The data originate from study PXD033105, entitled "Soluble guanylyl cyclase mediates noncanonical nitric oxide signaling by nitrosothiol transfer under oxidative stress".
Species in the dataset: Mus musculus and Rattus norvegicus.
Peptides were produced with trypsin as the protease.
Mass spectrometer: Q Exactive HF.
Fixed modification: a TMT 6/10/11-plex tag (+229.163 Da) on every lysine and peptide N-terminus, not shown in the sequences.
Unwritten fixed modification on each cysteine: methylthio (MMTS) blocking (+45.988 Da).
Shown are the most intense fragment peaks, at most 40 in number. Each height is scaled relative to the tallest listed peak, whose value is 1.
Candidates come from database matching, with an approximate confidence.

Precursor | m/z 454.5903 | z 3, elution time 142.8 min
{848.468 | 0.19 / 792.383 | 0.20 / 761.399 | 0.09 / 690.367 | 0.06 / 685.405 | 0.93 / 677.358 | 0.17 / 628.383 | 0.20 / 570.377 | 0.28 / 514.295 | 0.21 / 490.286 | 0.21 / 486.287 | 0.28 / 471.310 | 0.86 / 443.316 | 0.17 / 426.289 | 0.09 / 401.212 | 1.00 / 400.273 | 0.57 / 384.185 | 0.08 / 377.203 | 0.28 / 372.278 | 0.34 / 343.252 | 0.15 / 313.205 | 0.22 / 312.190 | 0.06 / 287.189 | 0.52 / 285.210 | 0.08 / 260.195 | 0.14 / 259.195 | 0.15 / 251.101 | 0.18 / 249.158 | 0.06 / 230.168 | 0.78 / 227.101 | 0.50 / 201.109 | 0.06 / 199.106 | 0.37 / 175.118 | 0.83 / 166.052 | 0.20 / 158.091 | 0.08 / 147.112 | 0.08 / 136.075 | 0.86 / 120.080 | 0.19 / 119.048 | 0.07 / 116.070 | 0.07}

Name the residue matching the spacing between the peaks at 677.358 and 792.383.
It works out to 115.025, which fits aspartate (D) (residue mass 115.027).

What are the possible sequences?
GIAVDYLPER
P(correct): 0.99

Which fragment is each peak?
401.212 [y3], 685.405 [b5], 136.075 [imm Y], 471.310 [b3], 175.118 [y1], 230.168 [intact tag], 400.273 [b2], 287.189 [b1], 227.101 [internal PE], 199.106 [internal PE-CO], 372.278 [a2], 570.377 [b4], 514.295 [y4], 792.383 [y6], 848.468 [b6], 443.316 [a3], 677.358 [y5], 259.195 [a1], 158.091 [y1-NH3], 384.185 [y3-NH3], 201.109 [y3++]

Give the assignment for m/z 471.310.
At m/z 471.310: b3, corresponding to the first 3 residues (GIA), charge 1+.

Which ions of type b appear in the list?
b1, b2, b3, b4, b5 and b6.

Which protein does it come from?
Prolyl 4-hydroxylase subunit alpha-1 (P4ha1, Q60715, Mus musculus), residues 277 to 286 (not unique: other genes encoding it, 1).

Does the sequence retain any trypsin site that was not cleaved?
Count: 0.